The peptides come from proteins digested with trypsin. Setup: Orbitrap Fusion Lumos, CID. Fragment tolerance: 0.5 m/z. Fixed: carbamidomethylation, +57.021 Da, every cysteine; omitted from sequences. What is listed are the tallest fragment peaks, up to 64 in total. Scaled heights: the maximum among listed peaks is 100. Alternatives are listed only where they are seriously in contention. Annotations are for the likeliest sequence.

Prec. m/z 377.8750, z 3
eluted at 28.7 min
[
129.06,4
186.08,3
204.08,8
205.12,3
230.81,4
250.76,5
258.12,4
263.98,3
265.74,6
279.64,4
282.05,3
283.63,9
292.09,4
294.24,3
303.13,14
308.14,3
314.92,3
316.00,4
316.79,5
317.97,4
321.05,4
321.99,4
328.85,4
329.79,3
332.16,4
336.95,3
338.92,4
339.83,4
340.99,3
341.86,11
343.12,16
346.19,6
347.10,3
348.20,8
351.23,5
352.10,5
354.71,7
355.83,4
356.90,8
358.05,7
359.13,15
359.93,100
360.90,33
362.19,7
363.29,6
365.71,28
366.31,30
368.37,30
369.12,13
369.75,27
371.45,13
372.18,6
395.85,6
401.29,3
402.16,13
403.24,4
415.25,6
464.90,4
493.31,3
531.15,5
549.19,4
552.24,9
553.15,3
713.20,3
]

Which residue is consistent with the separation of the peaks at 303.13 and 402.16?
Delta = 99.03; match: valine (V) (residue mass 99.07).

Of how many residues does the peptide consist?
Length: 10 residues.

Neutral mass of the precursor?
Using (m/z − 1.00728) × 3, the mass is 1130.603 Da.

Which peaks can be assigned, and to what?
204.08: y2 +GK | 303.13: y3 +V | 402.16: y4 +V | 531.15: y5 +E | 359.93: y7^2 +ST | 365.71: b6^2 | 403.24: y4 isotope

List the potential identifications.
KHFSTEVVGK
Est. probability: 99%

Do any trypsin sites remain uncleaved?
Missed cleavage count: 1; located after K1.

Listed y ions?
y2, y3, y4, y5 and y7.